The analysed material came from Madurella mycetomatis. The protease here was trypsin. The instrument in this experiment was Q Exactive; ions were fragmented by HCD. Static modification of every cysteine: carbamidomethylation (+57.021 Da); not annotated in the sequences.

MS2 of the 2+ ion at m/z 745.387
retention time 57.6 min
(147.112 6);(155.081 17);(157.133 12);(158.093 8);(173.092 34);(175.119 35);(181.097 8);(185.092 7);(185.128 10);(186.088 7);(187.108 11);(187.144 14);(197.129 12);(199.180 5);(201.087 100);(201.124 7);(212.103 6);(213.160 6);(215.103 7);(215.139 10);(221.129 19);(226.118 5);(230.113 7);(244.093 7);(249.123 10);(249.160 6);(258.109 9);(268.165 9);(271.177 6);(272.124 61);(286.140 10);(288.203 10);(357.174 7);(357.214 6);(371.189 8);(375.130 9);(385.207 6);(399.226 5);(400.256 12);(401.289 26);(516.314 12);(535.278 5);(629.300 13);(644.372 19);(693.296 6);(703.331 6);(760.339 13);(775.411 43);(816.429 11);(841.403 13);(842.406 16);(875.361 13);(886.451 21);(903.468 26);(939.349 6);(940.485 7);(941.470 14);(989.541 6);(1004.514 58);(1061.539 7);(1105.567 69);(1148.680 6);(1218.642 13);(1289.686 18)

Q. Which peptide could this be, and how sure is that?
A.
1. AEALTTQMQDLIR (very strong, 99%)

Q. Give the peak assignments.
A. 175.119 y1; 288.203 y2; 401.289 y3; 516.314 y4; 644.372 y5; 775.411 y6; 903.468 y7; 1004.514 y8; 1105.567 y9; 1218.642 y10; 1289.686 y11; 201.087 b2; 272.124 b3; 385.207 b4; 158.093 y1-NH3; 271.177 y2-NH3; 886.451 y7-NH3; 173.092 a2; 357.214 a4; 157.133 internal AL-CO; 185.128 internal AL; 187.144 internal LT-CO; 197.129 internal LT-H2O; 212.103 internal TQ-H2O; 215.139 internal LT; 230.113 internal TQ; 244.093 internal QD; 357.174 internal QDL; 375.130 internal MQD

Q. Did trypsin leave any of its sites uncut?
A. None.